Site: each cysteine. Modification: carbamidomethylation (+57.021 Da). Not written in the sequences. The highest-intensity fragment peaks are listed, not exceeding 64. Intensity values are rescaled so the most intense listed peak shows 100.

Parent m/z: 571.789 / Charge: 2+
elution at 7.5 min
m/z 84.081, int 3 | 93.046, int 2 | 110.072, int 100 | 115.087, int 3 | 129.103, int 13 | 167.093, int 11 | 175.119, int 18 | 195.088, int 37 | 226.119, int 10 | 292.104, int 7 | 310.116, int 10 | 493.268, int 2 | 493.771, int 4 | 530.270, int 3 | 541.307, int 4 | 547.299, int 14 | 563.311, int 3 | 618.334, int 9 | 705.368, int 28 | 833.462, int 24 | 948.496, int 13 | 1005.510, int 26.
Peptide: HGDKSAPQFR
Est. probability: 99%
PTMs: none; Explained intensity: 91%; Cleavages seen: 7 of 9; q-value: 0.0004; Measured neutral mass: 1141.563 Da
Annotation: 175.119 [y1 +R] | 547.299 [y4 +PQF] | 618.334 [y5 +A] | 705.368 [y6 +S] | 833.462 [y7 +K] | 948.496 [y8 +D] | 1005.510 [y9 +G] | 195.088 [b2 +HG] | 310.116 [b3 +D] | 530.270 [y4-NH3] | 292.104 [b3-H2O] | 167.093 [a2] | 226.119 [internal-PQ] | 84.081 [imm. K-NH3] | 110.072 [imm. H]

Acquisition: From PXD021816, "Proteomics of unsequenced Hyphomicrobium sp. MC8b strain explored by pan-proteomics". Species of origin: Hyphomicrobium sp. MC8b. Sample conditions: strain: MC8b; material: cells; medium: mineral minimal medium; time: exponential phase; genome: PRJEB40967. Digested with trypsin. Measured on Q Exactive HF.